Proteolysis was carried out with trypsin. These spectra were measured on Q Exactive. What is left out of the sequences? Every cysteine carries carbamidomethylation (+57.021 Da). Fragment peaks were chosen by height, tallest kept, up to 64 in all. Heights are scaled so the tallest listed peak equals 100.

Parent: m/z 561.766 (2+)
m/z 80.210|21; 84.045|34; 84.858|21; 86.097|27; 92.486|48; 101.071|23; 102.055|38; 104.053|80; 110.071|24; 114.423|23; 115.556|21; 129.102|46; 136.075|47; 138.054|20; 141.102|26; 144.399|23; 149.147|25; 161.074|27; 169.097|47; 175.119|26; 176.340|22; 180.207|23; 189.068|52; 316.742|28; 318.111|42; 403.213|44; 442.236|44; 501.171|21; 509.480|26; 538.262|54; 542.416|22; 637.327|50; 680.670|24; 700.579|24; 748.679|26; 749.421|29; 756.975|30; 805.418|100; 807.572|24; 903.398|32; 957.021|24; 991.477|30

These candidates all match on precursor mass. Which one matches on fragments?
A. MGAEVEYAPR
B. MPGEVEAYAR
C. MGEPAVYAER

C
How many b and y ions match? 3 for A, 2 for B and 8 for C.

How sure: confident
Fragment matches: y1 at 175.119; y4 at 538.262; y5 at 637.327; y7 at 805.418; y7²⁺ at 403.213; y9 at 991.477; b2 at 189.068; b3 at 318.111; a2 at 161.074; E-H2O immonium at 84.045; E immonium at 102.055; M immonium at 104.053; Y immonium at 136.075